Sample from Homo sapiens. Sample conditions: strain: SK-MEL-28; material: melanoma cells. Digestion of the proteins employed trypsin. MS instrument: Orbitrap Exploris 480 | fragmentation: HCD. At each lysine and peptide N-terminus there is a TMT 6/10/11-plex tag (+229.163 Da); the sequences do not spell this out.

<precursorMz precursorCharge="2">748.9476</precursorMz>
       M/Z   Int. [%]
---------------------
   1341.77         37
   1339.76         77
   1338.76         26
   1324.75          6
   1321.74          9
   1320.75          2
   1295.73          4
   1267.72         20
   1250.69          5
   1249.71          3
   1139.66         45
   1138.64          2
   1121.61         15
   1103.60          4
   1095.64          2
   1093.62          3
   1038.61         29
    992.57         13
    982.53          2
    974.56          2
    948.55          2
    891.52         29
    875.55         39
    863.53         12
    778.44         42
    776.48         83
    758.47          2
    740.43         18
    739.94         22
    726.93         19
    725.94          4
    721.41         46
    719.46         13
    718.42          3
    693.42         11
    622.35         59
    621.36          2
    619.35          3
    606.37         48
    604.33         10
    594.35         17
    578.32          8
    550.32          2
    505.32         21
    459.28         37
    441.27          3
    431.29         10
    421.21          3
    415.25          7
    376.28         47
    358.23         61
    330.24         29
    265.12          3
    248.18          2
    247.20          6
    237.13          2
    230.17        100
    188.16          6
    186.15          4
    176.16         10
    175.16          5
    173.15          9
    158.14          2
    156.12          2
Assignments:
y1: 376.28
y2: 505.32
y3: 606.37
y4: 719.46
y5: 776.48
y6: 875.55
y7: 1038.61
y8: 1139.66
b1: 358.23
b2: 459.28
b3: 622.35
b4: 721.41
b5: 778.44
b6: 891.52
b7: 992.57
b8: 1121.61
y5-H2O: 758.47
b2-H2O: 441.27
b3-H2O: 604.33
b7-H2O: 974.56
b8-H2O: 1103.60
a1: 330.24
a2: 431.29
a3: 594.35
a4: 693.42
a6: 863.53
a8: 1093.62
parent-H2O²⁺: 739.94
parent-NH3²⁺: 740.43
int TY-CO: 237.13
int TY: 265.12
int TYVG: 421.21
intact tag: 230.17
Assignment: QTYVGITEK
Posterior probability: 99%
Theoretical neutral mass: 1495.8652 Da | Error: +10.3 ppm | Explained intensity: 75% | Bonds covered: 8 of 8 | Taxon: Homo sapiens | Termini: one end was not made by the enzyme | Residues whose order the peaks leave open: none